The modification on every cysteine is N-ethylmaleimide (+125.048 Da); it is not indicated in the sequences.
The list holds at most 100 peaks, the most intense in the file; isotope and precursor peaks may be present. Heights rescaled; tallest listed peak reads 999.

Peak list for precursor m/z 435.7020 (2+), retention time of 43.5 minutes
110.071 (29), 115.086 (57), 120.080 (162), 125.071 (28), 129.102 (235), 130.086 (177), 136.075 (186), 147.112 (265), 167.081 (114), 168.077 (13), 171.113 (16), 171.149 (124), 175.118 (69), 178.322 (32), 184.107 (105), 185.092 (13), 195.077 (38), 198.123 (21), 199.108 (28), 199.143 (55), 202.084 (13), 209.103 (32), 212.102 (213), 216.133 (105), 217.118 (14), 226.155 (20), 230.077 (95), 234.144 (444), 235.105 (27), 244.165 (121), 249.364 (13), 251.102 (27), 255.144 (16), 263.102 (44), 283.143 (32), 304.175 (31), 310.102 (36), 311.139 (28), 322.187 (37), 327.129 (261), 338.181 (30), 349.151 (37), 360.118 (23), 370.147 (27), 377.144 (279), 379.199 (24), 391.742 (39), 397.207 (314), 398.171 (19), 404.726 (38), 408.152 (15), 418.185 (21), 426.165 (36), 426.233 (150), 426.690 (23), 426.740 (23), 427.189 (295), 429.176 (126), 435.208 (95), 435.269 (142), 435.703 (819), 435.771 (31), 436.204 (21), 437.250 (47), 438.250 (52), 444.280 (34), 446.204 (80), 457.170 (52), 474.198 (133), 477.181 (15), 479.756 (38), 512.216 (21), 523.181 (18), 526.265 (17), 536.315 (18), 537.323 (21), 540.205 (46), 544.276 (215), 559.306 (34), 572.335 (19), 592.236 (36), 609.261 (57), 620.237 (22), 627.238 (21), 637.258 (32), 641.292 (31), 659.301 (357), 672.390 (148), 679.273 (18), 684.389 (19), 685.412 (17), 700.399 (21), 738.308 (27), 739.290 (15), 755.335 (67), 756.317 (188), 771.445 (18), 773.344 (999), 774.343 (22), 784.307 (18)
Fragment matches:
y1 147.112
y2 234.144
y3 397.207
y4 544.276
y5 659.301
y6 773.344
b2 212.102
b3 327.129
b4 474.198
b5 637.258
y1-H2O 129.102
y1-NH3 130.086
y2-H2O 216.133
y2-NH3 217.118
y3-H2O 379.199
y4-H2O 526.265
y5-H2O 641.292
y6-H2O 755.335
y6-NH3 756.317
b2-NH3 195.077
b3-NH3 310.102
b4-NH3 457.170
b5-NH3 620.237
a2 184.107
a4 446.204
a5 609.261
p-NH3(2+) 427.189
p(2+) 435.703
int ND 230.077
int DF-CO 235.105
int YS 251.102
int DF 263.102
int FY-CO 283.143
int FY 311.139
int NDF 377.144
int FYS 398.171
int DFY 426.165
int NDFY 540.205
imm. F 120.080
imm. Y 136.075
p(2+)+i 436.204
y6+i 774.343
Top hit: PNDFYSK
Conf.: near certain
Mods: none | Formula: C40H55N9O13 | Monoisotopic mass: 869.3919 Da | Precursor mass error: -2.9 ppm | Matched intensity: 74% | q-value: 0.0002 | Measured neutral mass: 869.389 Da | Cleavage: one end was not made by the enzyme | Order not shown by the fragments: none

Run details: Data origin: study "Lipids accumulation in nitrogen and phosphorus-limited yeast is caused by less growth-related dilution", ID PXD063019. Species in the dataset: Yarrowia lipolytica and Rhodotorula toruloides. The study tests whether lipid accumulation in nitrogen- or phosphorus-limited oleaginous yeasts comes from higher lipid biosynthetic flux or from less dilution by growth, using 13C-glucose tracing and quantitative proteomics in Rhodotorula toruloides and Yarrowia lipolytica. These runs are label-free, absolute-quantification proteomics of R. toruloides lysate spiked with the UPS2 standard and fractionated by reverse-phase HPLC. Recorded for this sample: strain: IFO0880; material: cells; method: label-free data-dependent acquisition, Orbitrap Fusion Lumos. Digestion enzyme: trypsin. Fragmentation: HCD.